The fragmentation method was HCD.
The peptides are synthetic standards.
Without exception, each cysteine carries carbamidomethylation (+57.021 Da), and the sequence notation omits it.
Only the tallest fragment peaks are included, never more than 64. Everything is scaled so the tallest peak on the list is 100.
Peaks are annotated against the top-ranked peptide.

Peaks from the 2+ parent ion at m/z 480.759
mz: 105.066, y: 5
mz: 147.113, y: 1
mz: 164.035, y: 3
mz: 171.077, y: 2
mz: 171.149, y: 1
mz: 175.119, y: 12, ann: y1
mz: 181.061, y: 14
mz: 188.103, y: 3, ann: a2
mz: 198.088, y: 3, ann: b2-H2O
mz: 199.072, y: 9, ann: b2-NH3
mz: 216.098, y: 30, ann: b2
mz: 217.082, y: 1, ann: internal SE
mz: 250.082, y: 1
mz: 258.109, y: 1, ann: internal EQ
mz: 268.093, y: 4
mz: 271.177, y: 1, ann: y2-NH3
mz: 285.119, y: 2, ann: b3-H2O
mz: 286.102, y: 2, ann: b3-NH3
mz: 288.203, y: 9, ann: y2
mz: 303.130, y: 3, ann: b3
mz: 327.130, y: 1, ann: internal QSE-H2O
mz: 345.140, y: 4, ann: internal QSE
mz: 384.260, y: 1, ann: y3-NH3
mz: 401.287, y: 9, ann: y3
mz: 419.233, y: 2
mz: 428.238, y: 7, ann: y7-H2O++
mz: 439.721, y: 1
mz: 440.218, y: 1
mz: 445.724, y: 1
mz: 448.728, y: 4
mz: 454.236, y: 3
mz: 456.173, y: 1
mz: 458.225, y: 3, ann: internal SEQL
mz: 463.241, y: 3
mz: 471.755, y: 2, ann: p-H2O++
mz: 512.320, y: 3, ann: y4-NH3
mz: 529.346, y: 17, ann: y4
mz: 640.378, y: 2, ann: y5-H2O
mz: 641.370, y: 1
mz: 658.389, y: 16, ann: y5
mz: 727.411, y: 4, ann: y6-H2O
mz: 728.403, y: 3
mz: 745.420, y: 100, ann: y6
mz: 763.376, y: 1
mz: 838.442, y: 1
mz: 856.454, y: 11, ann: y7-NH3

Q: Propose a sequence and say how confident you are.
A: SQSEQLLR, very strong

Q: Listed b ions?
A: b2 and b3.

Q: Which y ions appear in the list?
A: y1, y2, y3, y4, y5 and y6.

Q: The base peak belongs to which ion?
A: That peak, m/z 745.420, is y6: the last 6 residues (SEQLLR), charge 1+.

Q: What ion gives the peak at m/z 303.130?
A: The ion b3 accounts for m/z 303.130: the first 3 residues (SQS), charge 1+.